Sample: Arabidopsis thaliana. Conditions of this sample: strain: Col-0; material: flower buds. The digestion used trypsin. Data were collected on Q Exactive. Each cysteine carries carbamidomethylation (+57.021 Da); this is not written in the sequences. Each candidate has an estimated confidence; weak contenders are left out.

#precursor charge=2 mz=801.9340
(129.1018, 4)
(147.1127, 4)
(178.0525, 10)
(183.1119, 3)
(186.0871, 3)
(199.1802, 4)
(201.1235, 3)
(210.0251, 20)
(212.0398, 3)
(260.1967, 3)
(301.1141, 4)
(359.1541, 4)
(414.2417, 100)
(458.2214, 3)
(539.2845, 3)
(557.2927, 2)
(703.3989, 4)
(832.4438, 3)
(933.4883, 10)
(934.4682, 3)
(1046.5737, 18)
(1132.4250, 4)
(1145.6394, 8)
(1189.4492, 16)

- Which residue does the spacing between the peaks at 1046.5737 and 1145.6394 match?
  A difference of 99.0657 is observed; it matches valine (V), residue mass 99.0684.

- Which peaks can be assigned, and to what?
  147.11 [y1 +K], 260.20 [y2 +L], 703.40 [y6], 832.44 [y7 +E], 933.49 [y8 +T], 1046.57 [y9 +L], 1145.64 [y10 +V], 201.12 [b2 +VT], 458.22 [b4 +EQ], 557.29 [b5 +V], 129.10 [y1-H2O], 183.11 [b2-H2O], 539.28 [b5-H2O], 359.15 [int. TEQ]

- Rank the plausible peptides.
  VTEQVLTEKEGELK - very strong, 99%

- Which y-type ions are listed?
  y1, y2, y6, y7, y8, y9 and y10.